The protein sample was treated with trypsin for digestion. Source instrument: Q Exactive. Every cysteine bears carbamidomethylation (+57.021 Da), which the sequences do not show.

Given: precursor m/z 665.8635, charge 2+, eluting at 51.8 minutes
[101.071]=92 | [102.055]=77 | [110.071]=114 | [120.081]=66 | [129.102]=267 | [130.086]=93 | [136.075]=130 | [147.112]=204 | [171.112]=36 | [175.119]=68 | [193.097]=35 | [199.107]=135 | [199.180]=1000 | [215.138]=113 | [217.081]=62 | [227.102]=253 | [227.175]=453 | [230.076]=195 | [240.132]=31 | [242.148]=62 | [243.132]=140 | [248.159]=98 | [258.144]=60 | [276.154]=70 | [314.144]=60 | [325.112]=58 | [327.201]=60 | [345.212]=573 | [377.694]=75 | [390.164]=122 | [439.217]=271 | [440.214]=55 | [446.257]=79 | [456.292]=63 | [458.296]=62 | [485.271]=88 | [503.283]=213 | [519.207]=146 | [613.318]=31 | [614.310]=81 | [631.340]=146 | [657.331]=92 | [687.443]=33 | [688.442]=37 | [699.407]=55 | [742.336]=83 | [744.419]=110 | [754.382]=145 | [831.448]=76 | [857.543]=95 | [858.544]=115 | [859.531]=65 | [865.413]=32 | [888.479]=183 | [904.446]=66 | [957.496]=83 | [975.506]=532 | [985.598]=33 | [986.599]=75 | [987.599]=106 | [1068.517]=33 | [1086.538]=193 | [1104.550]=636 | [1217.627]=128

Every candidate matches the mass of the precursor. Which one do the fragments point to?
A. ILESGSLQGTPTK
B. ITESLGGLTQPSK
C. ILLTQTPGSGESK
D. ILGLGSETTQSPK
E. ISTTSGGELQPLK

A, that is, ILESGSLQGTPTK. Matching b and y ions: 13 for A, 3 for B, 4 for C, 5 for D and 2 for E.

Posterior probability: 0.99
Peak identities:
ion	m/z
y1+	147.11
y2+	248.16
y3+	345.21
y4+	446.26
y5+	503.28
y6+	631.34
y7+	744.42
y8+	831.45
y9+	888.48
y10+	975.51
y11+	1104.55
y12+	1217.63
b2+	227.18
y1-H2O+	129.10
y1-NH3+	130.09
y3-H2O+	327.20
y5-H2O+	485.27
y6-NH3+	614.31
y10-H2O+	957.50
y11-H2O+	1086.54
a2+	199.18
internal TP-CO	171.11
internal TP	199.11
internal LE-CO	215.14
internal ES	217.08
internal GSL-H2O	240.13
internal LQ	242.15
internal LE	243.13
internal GSL	258.14
imm Q	101.07
imm E	102.06